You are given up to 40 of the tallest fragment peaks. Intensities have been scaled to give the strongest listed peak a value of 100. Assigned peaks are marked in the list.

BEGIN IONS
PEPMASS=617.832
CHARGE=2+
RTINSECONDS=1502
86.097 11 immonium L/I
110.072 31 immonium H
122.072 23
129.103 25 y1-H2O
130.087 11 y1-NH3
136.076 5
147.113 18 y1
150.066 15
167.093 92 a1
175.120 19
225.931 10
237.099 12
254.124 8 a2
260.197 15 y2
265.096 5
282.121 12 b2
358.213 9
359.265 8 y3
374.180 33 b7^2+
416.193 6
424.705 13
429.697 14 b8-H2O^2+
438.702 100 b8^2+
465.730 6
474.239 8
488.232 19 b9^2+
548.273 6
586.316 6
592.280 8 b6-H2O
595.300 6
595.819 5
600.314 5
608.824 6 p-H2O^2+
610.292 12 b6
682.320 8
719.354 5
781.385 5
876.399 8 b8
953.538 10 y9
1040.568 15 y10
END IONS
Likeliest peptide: H[Carbamidomethyl]SGASLHEVIK
Probability correct: 55%
Other possibilities: [Carbamidomethyl]-HSGASLHEVIK [35%]
The peaks do not settle the modification site.
From protein: Integration host factor (OGH68_06040, A0ABY6I266)

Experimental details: Sample from Streptomyces peucetius subsp. caesius. The protein sample was treated with trypsin for digestion. Which instrument and fragmentation? Q Exactive HF and HCD.